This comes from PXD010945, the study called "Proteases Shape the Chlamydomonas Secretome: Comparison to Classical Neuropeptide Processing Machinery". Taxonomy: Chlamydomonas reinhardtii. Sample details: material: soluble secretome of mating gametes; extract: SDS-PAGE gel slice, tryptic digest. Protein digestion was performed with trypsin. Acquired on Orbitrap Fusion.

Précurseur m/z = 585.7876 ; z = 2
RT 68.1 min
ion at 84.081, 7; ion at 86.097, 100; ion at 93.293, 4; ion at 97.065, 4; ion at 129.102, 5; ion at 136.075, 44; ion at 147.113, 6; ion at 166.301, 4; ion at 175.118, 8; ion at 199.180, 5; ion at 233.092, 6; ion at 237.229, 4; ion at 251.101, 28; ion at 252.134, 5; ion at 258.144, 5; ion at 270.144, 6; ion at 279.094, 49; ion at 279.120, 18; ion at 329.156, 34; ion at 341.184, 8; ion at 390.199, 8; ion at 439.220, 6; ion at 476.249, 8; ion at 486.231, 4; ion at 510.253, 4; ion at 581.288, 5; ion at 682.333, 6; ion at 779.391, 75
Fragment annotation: [(147.113, "y1 +K"), (439.220, "y3 +YE"), (510.253, "y4 +A"), (581.288, "y5 +A"), (682.333, "y6 +T"), (779.391, "y7 +P"), (390.199, "y7++"), (279.094, "b2 +YD"), (129.102, "y1-H2O"), (258.144, "y2-H2O"), (251.101, "a2"), (252.134, "PTA-H2O internal"), (270.144, "PTA internal"), (84.081, "immonium K-NH3"), (86.097, "immonium L/I"), (136.075, "immonium Y")]
Proposed peptide: YDIPTAAYEK (confidence 0.99)
Mods: none | Chemical formula: C54H79N11O18 | Monoisotopic mass: 1169.5605 Da | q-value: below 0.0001 | Source protein: phosphoribosylamine--glycine ligase (CHLRE_18g749497v5, A0A2K3CNK2)